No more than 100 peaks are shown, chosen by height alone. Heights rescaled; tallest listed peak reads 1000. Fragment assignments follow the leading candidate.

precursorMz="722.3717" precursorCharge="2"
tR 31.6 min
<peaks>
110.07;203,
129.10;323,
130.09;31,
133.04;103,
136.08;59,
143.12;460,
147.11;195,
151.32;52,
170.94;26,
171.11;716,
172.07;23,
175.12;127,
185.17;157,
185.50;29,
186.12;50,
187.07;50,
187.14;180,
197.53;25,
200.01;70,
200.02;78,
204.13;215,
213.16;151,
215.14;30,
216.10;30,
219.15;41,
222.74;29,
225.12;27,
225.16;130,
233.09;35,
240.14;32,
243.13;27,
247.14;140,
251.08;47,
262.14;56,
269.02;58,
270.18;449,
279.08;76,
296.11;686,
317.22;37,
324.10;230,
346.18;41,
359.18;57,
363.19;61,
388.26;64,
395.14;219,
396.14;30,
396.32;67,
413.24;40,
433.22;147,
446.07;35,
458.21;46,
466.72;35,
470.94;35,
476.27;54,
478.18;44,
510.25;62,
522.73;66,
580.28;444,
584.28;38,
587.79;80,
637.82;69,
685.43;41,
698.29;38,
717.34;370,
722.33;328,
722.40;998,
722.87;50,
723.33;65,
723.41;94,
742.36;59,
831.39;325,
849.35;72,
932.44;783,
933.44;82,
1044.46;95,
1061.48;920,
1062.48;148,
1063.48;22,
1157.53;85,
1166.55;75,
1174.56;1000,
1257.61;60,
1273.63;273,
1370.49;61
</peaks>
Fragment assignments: y1 175.12; y3 346.18; y4 433.22; y5 580.28; y6 717.34; y6++ 359.18; y7 831.39; y8 932.44; y8++ 466.72; y9 1061.48; y10 1174.56; y10++ 587.79; y11 1273.63; b2 171.11; b3 270.18; y8-NH3++ 458.21; y9-NH3 1044.46; y10-NH3 1157.53; a2 143.12; internal-GN 172.07; internal-VL-CO 185.17; internal-VL 213.16; internal-LE-CO 215.14; internal-TN 216.10; internal-LE-H2O 225.12; internal-LE 243.13; imm(H) 110.07; y8 13C 933.44; y9 13C 1062.48; y9 13C2 1063.48
Call: AVVLETNHFSGNR
Confidence in the match: 0.99
PTMs: none | Molecular formula: C62H98N20O20 | Monoisotopic mass: 1442.7266 Da | Precursor error: +1.5 ppm | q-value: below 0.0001 | Neutral mass: 1442.729 Da

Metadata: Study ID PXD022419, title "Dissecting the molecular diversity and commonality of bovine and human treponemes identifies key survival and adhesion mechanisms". Recorded for this sample: organism: Treponema phagedenis; material: cell pellet. The digesting enzyme was trypsin. The instrument used was Q Exactive.